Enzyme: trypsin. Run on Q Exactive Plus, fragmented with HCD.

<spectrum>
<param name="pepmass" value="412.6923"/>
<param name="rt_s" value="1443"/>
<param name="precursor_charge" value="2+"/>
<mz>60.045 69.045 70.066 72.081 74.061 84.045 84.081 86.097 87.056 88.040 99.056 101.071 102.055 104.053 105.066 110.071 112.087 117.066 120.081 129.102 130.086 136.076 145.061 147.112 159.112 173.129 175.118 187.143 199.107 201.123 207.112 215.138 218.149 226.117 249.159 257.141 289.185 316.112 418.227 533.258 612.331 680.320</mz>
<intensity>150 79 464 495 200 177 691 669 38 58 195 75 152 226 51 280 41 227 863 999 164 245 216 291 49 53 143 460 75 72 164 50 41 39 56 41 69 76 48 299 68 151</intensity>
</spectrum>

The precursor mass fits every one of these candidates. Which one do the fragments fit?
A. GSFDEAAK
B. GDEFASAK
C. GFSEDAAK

A; GSFDEAAK. Counting the matched b and y ions gives 7 for A, 2 for B and 4 for C.

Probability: 0.99
Interpreted peaks:
60.05: Imm-S
84.05: Imm-E-H2O
84.08: Imm-K-NH3
88.04: Imm-D
102.06: Imm-E
117.07: a2
120.08: Imm-F
129.10: y1-H2O
130.09: y1-NH3
145.06: b2
147.11: y1
201.12: y2-NH3
218.15: y2
289.19: y3
316.11: internal DEA
418.23: y4
533.26: y5
680.32: y6